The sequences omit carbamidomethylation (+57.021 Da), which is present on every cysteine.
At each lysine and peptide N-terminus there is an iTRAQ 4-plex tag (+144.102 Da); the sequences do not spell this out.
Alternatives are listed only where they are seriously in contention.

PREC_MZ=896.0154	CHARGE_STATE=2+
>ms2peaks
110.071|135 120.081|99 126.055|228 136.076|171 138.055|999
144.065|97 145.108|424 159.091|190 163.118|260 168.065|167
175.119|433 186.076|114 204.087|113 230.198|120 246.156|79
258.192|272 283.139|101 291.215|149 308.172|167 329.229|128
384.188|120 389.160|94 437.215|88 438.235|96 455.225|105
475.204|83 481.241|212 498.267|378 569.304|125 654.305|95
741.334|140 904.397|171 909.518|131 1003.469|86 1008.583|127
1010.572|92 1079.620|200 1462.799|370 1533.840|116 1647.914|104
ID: LAPANTAVQVIAPPER
Estimated confidence: 0.99
Also possible: none in contention
PTMs: only the fixed ones
Molecular formula: C77[13C]3H135N22[15N]O23
Mass error: -0.5 ppm
Matched intensity: 47%
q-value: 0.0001
Fragment matches: 175.119 y1, 145.108 whole tag, 498.267 y4, 1462.799 y14, 258.192 b1, 481.241 y4-NH3, 1079.620 y10, 909.518 y8, 329.229 b2, 1008.583 y9, 569.304 y5, 230.198 a1, 384.188 y3-NH3, 1533.840 y15, 455.225 int. PANTA, 283.139 int. PAN, 1010.572 b9

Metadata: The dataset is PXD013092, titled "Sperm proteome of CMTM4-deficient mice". The sample was sourced from Mus musculus. Experimental condition: material: sperm; itraq mix: Cmtm4 knockout and wild type. The protease here was trypsin. MS/MS acquired on Q Exactive.